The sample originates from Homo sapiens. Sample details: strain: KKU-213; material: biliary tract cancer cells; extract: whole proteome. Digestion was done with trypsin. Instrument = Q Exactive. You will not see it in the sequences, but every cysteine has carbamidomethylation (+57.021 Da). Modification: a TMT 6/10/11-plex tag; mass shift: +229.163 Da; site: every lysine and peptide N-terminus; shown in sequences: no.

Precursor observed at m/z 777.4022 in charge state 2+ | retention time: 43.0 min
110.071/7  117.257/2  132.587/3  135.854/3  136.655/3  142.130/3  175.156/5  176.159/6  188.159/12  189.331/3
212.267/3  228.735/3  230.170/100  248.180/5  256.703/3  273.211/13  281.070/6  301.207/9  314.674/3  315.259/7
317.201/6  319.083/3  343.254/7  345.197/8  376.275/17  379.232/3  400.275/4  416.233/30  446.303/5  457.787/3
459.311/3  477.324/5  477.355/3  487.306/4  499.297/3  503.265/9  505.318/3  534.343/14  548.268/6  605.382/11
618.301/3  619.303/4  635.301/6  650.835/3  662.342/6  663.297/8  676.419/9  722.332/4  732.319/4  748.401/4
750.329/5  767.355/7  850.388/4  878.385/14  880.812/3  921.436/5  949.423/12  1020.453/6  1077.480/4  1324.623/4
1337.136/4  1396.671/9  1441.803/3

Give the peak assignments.
376.275	y1 +K
477.324	y2 +T
534.343	y3 +G
605.382	y4 +A
676.419	y5 +A
301.207	b1 +A
416.233	b2 +D
503.265	b3 +S
663.297	b4 +C
750.329	b5 +S
878.385	b6 +Q
949.423	b7 +A
1020.453	b8 +A
1077.480	b9 +G
459.311	y2-H2O
618.301	y10-H2O 2+
732.319	b5-H2O
273.211	a1
635.301	a4
722.332	a5
850.388	a6
230.170	cleaved tag

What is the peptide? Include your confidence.
ADSCSQAAGTK (confidence 0.99)

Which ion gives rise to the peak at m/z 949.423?
The signal at m/z 949.423 corresponds to b7, namely the first 7 residues (ADSCSQA), charge 1+.

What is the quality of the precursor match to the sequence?
From the calculated m/z, 777.4033, an error of -1.4 ppm follows.